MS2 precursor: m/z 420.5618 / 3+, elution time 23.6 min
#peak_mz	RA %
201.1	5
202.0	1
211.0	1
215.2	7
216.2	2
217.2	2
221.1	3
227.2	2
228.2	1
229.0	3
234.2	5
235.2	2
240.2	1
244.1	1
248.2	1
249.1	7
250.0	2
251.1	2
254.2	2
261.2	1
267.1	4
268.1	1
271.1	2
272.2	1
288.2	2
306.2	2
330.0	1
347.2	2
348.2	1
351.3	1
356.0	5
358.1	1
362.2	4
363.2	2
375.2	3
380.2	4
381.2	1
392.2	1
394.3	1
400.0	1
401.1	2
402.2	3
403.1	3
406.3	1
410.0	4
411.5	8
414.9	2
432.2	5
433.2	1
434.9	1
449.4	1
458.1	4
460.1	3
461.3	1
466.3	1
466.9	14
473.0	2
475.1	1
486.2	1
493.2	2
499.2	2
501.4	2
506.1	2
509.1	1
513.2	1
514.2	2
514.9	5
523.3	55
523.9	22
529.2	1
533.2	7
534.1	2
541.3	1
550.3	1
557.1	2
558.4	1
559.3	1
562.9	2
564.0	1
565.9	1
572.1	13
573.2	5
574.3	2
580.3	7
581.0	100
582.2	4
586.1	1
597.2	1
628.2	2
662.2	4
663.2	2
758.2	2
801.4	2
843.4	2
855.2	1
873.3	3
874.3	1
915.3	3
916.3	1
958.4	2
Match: VDLNRETGSIR (prob. 99%)
PTMs: none; Chemical formula: C51H90N18O19; Precursor mass error: +0.5 ppm; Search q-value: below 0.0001; Protein match: Transcription termination/antitermination protein NusA (nusA, P32727); Position in protein: 47-57; Organism: Bacillus subtilis; Residues whose order the peaks leave open: N4-R5, S9-R11
Annotated peaks: 581.0 [y_10^2]; 523.3 [y_9^2]; 466.9 [y_8^2]; 572.1 [y_10-H2O^2]; 215.2 [b_2]; 533.2 [y_5]; 432.2 [y_4]; 662.2 [y_6]; 267.1 [y_5^2]; 375.2 [y_3]; 271.1 [y_2-NH3]; 534.1 [y_5 isotope]; 663.2 [y_6 isotope]; 433.2 [y_4 isotope]

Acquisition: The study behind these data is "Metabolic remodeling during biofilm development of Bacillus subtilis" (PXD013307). The sample material stems from Bacillus subtilis subsp. subtilis NCIB 3610 = ATCC 6051 = DSM 10. Experimental condition: strain: NCIB 3610; material: pellicle biofilm cells; time: 28 h. The enzyme used for digestion was trypsin. Dissociation method: HCD. Fragment m/z values are accurate only to about 0.5.